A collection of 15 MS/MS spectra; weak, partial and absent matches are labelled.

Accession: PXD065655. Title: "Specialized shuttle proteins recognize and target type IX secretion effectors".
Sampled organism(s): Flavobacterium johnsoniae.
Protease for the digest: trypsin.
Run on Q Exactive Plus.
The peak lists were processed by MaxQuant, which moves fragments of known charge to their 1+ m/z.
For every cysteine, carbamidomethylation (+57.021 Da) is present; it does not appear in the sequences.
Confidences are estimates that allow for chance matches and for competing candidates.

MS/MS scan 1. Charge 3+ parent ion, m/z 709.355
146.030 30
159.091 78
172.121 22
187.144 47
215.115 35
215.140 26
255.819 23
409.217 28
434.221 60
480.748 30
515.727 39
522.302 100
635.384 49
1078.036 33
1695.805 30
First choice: ITSPANYTNTADNQIIYAR - low
Precursor neutral mass: 2125.043 Da
Fragment ions: 522.302 -> y4 | 635.384 -> y5 | 187.144 -> a2 | 409.217 -> y3 | 215.140 -> b2

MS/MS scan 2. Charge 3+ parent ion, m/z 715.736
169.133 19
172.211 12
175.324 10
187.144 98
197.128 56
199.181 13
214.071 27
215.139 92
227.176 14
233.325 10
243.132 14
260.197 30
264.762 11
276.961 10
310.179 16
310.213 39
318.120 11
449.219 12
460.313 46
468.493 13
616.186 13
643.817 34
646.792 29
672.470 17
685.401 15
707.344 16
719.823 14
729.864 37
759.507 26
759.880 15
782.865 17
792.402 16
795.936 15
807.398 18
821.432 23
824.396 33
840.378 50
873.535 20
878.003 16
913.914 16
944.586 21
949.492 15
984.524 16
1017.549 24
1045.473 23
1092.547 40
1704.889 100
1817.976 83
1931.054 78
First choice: ITLLDKNQQM(+15.99)ANSLVSLLK - very high
Intensity explained: 53%
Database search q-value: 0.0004
Precursor neutral mass: 2144.186 Da
Fragment ions: 1704.889 -> y15 | 187.144 -> y3^2 | 215.139 -> b2 | 1817.976 -> y16 | 1931.054 -> y17 | 197.128 -> b2-18 | 460.313 -> y4 | 310.213 -> b3-18 | 260.197 -> y2 | 759.507 -> y7 | 944.586 -> y9 | 873.535 -> y8 | 672.470 -> y6 | 227.176 -> int. LL | 199.181 -> int. LL-28

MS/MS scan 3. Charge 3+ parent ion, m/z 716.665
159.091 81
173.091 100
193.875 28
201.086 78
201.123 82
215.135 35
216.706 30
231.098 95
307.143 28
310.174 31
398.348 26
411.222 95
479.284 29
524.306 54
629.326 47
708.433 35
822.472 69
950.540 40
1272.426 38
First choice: AETEYLNDDM(+15.99)QNALLTYK - high
Intensity explained: 58%
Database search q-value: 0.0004
Precursor neutral mass: 2146.973 Da
Fragment ions: 173.091 -> a2 | 231.098 -> int. ET | 411.222 -> y3 | 201.086 -> b2 | 822.472 -> y7 | 524.306 -> y4 | 950.540 -> y8 | 708.433 -> y6 | 310.174 -> y2

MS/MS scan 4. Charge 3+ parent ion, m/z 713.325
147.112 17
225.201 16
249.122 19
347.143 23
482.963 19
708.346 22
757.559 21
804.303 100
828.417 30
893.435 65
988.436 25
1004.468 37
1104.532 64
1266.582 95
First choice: M(+15.99)YHNNQLAEQGQFDEGLK - high
Intensity explained: 48%
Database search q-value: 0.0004
Precursor neutral mass: 2136.953 Da
Fragment ions: 804.303 -> b6 | 893.435 -> y8 | 1004.468 -> y9-17 | 988.436 -> b8 | 708.346 -> y6 | 147.112 -> y1

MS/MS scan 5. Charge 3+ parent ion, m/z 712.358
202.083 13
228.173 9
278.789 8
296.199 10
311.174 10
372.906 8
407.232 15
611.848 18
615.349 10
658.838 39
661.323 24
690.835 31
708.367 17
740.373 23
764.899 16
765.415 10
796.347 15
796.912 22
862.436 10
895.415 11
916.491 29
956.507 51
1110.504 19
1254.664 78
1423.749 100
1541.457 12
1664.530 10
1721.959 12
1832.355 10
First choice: GGSNGGLLVGATM(+15.99)TQRPDLM(+15.99)K - high
Intensity explained: 25%
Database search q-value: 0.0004
Precursor neutral mass: 2134.052 Da
Fragment ions: 658.838 -> y12-64^2 | 690.835 -> y12^2 | 740.373 -> y13^2 | 796.912 -> y14^2 | 708.367 -> y13-64^2 | 407.232 -> y3 | 202.083 -> b3

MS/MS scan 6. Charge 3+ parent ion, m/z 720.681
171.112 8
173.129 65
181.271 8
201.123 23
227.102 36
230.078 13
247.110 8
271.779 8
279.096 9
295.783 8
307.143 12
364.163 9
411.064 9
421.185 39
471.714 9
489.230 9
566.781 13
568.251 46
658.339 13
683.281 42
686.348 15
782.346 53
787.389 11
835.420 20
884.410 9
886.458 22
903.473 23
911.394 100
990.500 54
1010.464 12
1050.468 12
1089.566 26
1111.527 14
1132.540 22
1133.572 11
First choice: SINAKESGVYTVEVDFGGCK - very high
Intensity explained: 57%
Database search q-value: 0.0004
Precursor neutral mass: 2159.021 Da
Fragment ions: 911.394 -> y8 | 173.129 -> a2 | 782.346 -> y7 | 568.251 -> y5 | 683.281 -> y6 | 421.185 -> y4 | 201.123 -> b2 | 886.458 -> b9 | 566.781 -> b11-18^2 | 1010.464 -> y9 | 307.143 -> y2 | 787.389 -> b8 | 364.163 -> y3

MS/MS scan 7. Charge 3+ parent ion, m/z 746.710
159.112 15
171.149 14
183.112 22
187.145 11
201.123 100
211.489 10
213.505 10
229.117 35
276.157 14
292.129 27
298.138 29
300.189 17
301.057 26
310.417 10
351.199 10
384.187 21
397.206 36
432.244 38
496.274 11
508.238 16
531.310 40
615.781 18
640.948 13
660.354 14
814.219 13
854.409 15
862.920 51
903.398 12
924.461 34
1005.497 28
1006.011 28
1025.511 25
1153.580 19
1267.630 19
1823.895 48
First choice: EVSVVVDDKNQTTYEVGVEK - very high
Intensity explained: 66%
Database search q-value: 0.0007
Precursor neutral mass: 2237.108 Da
Fragment ions: 201.123 -> a2 | 862.920 -> y15^2 | 1823.895 -> y16 | 531.310 -> y5 | 432.244 -> y4 | 397.206 -> b4-18 | 229.117 -> b2 | 924.461 -> y8 | 298.138 -> b3-18 | 1005.497 -> y18^2 | 1025.511 -> y9 | 1267.630 -> y11 | 1153.580 -> y10 | 854.409 -> b15^2 | 660.354 -> y6 | 276.157 -> y2 | 496.274 -> b5-18

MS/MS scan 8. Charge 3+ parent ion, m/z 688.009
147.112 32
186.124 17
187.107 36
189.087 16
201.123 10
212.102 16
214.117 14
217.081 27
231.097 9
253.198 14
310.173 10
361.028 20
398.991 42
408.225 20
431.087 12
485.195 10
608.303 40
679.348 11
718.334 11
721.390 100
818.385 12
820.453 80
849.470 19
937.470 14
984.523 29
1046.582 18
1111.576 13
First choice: SETTGIFSQQYVIAEGGFK - high
Intensity explained: 53%
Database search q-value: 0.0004
Precursor neutral mass: 2061.005 Da
Fragment ions: 721.390 -> y7 | 820.453 -> y8 | 608.303 -> y6 | 147.112 -> y1 | 217.081 -> b2 | 408.225 -> y4 | 189.087 -> a2 | 1111.576 -> y10 | 718.334 -> b7-18 | 231.097 -> int. ET

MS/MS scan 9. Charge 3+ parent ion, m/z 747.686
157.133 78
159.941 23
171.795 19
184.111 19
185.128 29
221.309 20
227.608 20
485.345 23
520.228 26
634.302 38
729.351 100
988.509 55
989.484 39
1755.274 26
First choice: AISDYM(+15.99)KDNAQNQLLESER - low
Precursor neutral mass: 2240.036 Da
Fragment ions: 157.133 -> a2 | 988.509 -> y8 | 185.128 -> b2 | 520.228 -> y4

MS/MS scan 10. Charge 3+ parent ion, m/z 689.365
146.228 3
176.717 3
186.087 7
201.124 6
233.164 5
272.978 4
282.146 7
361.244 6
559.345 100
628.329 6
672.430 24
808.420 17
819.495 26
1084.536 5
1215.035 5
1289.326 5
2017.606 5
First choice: ISLENAVGQGDYFIPTTLK - high
Intensity explained: 77%
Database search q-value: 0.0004
Precursor neutral mass: 2065.073 Da
Fragment ions: 559.345 -> y5 | 819.495 -> y7 | 672.430 -> y6 | 186.087 -> int. NA | 201.124 -> b2 | 628.329 -> b6 | 361.244 -> y3 | 1084.536 -> b11

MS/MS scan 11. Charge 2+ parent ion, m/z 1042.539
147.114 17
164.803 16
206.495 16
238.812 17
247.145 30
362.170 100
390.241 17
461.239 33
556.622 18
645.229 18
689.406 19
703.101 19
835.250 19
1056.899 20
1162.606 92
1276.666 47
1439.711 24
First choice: DVFVLAYNPLDQNVYVSK - high
Intensity explained: 66%
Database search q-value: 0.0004
Precursor neutral mass: 2083.063 Da
Fragment ions: 362.170 -> b3 | 1162.606 -> y10 | 1276.666 -> y11 | 461.239 -> b4 | 247.145 -> int. VF | 1439.711 -> y12 | 147.114 -> y1

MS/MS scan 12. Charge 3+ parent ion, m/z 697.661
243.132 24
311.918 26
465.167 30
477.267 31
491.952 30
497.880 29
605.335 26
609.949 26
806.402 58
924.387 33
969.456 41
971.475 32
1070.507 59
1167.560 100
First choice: FGYEDQLAPTYSNQTQTK - high
Intensity explained: 58%
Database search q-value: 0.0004
Precursor neutral mass: 2089.961 Da
Fragment ions: 1167.560 -> y10 | 1070.507 -> y9 | 806.402 -> y7 | 969.456 -> y8 | 477.267 -> y4 | 605.335 -> y5

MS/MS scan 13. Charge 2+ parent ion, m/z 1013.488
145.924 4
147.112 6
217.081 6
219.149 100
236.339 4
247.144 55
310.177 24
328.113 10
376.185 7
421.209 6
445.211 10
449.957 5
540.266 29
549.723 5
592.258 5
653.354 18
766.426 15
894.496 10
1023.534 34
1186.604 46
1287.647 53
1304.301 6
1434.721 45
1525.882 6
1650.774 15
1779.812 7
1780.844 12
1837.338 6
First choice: FVESEFTYEQLLTEYK - very high
Intensity explained: 89%
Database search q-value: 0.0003
Precursor neutral mass: 2024.961 Da
Fragment ions: 219.149 -> a2 | 247.144 -> b2 | 1287.647 -> y10 | 1186.604 -> y9 | 1434.721 -> y11 | 1023.534 -> y8 | 540.266 -> y4 | 310.177 -> y2 | 653.354 -> y5 | 766.426 -> y6 | 1650.774 -> y13 | 445.211 -> b4-18 | 894.496 -> y7 | 376.185 -> b3 | 1779.812 -> y14 | 147.112 -> y1 | 421.209 -> y3-18 | 217.081 -> int. ES | 592.258 -> b5

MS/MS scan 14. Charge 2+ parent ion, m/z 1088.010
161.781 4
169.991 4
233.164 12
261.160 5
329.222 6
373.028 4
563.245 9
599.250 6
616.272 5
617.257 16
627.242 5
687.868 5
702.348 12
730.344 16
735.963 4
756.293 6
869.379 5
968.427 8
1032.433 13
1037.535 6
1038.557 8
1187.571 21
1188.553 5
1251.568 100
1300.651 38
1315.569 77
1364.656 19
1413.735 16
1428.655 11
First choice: FLSDNGILPWYIEDM(+15.99)M(+15.99)AK - high
Intensity explained: 65%
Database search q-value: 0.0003
Precursor neutral mass: 2174.005 Da
Fragment ions: 1251.568 -> y10-64 | 1315.569 -> y10 | 1364.656 -> y11-64 | 730.344 -> b7-17 | 617.257 -> b6-17 | 1032.433 -> y8 | 233.164 -> a2 | 1428.655 -> y11 | 756.293 -> y6 | 627.242 -> y5 | 869.379 -> y7 | 261.160 -> b2 | 616.272 -> b6-18

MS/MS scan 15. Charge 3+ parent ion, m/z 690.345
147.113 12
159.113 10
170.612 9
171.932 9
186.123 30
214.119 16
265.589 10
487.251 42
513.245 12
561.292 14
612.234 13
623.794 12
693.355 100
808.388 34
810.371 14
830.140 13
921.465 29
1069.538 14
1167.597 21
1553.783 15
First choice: KDQSGKEEVFLDPNTFSK - high
Intensity explained: 56%
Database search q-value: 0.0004
Precursor neutral mass: 2068.013 Da
Fragment ions: 693.355 -> y6 | 808.388 -> y7 | 186.123 -> int. GK | 921.465 -> y8 | 1167.597 -> y10 | 1553.783 -> y13 | 147.113 -> y1